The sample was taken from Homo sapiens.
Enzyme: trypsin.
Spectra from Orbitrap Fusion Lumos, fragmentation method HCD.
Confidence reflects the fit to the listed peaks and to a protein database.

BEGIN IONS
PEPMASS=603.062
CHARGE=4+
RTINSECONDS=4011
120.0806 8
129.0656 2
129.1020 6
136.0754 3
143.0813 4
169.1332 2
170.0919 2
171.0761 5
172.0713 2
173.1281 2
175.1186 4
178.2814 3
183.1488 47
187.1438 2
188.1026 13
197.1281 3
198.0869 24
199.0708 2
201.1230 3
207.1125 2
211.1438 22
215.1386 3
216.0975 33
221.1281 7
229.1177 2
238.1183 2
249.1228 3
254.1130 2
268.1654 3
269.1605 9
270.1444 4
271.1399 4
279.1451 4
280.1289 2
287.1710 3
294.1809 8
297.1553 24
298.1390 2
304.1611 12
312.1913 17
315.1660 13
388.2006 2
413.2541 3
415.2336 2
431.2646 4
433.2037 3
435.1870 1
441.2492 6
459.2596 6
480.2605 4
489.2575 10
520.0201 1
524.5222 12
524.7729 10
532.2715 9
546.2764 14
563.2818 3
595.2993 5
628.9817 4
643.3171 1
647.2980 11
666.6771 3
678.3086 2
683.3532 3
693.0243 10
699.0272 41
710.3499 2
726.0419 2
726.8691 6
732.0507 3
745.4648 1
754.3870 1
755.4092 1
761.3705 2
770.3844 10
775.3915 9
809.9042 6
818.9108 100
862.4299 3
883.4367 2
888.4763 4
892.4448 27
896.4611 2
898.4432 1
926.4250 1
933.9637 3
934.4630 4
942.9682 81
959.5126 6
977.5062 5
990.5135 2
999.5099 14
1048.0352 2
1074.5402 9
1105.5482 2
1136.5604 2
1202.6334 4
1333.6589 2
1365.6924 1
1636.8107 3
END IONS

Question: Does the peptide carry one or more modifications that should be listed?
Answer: No, none to report.

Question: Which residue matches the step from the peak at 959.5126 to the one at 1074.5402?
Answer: A gap of 115.0276 fits aspartate (D), residue mass 115.0269.

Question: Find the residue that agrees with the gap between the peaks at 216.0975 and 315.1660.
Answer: The spacing comes out at 99.0685. That corresponds to valine (V), residue mass 99.0684.

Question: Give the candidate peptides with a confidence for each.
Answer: NTVPITFPSSYKDALKDVEER (very strong)

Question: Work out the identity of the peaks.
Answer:
818.9108	y14²⁺
942.9682	y16²⁺
183.1488	int PI-CO
699.0272	y18³⁺
216.0975	b2
892.4448	y15²⁺
198.0869	b2-H2O
297.1553	b3-H2O
211.1438	int PI
312.1913	int PIT
546.2764	y14³⁺
999.5099	y17²⁺
188.1026	a2
315.1660	b3
524.5222	y18⁴⁺
304.1611	y2
647.2980	y5
524.7729	y18⁴⁺ isotope
770.3844	y13²⁺
775.3915	y6
532.2715	y4
1074.5402	y9
120.0806	Imm-F
294.1809	int PIT-H2O
221.1281	int TF-CO
459.2596	int PITF
959.5126	y8
726.8691	y12²⁺
809.9042	y14-H2O²⁺
595.2993	y15³⁺
888.4763	y7
175.1186	y1
934.4630	y16-NH3²⁺
628.9817	y16³⁺
1202.6334	y10
480.2605	y8²⁺
732.0507	y19³⁺
1636.8107	y14
666.6771	y17³⁺
136.0754	Imm-Y
215.1386	int IT
933.9637	y16-H2O²⁺
201.1230	int TV
683.3532	y11²⁺
563.2818	int PSSYK
197.1281	int VP
249.1228	int TF
287.1710	a3
433.2037	y3
298.1390	b3-NH3
990.5135	y17-H2O²⁺
199.0708	b2-NH3
173.1281	int TV-CO
1048.0352	y18²⁺
883.4367	y15-H2O²⁺
169.1332	int VP-CO
229.1177	int VE
388.2006	y6²⁺
187.1438	int IT-CO
678.3086	int PSSYKD
1365.6924	y11
755.4092	b7-H2O
435.1870	int PSSY